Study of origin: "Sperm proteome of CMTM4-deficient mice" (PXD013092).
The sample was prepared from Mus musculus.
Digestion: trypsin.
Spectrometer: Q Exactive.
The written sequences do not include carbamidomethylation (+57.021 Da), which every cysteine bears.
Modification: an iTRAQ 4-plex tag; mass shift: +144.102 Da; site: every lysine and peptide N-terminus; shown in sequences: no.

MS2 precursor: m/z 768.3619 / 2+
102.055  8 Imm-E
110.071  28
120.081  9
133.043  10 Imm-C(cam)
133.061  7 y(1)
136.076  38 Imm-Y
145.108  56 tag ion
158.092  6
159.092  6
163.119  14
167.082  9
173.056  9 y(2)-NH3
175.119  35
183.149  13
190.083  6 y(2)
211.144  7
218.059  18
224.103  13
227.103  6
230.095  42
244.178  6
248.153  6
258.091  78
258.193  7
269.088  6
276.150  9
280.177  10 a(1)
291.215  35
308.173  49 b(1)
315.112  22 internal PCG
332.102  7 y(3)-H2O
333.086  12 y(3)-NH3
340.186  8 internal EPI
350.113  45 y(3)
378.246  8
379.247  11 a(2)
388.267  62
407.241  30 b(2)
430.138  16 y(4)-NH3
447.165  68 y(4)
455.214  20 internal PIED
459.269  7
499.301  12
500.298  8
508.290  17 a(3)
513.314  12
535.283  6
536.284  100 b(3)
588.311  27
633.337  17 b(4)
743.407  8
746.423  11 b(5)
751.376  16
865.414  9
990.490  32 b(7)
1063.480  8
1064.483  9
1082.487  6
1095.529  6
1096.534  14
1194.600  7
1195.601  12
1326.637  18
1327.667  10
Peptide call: YVEPIEDVPCGN (0.99)
Modifications: only the fixed ones
Elemental formula: C64[13C]3H102N15[15N]O23S
Calculated monoisotopic mass: 1534.7095 Da
Mass error: -0.2 ppm
Backbone bonds with an ion: 10 of 11
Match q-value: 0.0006
Protein's organism: Mus musculus
Termini: one end was not made by the enzyme